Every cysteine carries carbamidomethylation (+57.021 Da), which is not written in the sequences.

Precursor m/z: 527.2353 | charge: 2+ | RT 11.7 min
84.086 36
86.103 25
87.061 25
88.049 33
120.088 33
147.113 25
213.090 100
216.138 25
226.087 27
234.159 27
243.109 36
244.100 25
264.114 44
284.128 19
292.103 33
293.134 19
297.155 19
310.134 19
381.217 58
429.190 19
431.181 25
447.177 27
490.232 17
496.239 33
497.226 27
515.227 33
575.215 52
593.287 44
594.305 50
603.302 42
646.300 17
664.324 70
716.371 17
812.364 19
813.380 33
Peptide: NQM[Oxidation]APDFSK (99%)
Elemental formula: C44H68N12O16S
Intensity explained: 27%
Bond coverage: 6 of 8
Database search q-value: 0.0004
Protein: Putative peptidyl-prolyl cis-trans isomerase HP_0175 (HP_0175, P56112)
Observed mass: 1052.456 Da
Residues the ladder does not order: N1-Q2, F7-S8
Assignments: 147.113 (y1), 216.138 (y2-H2O), 243.109 (b2), 297.155 (y5^2+), 381.217 (y3), 496.239 (y4), 593.287 (y5), 664.324 (y6)

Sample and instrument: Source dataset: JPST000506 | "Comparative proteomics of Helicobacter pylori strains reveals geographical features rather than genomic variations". Digestion: trypsin.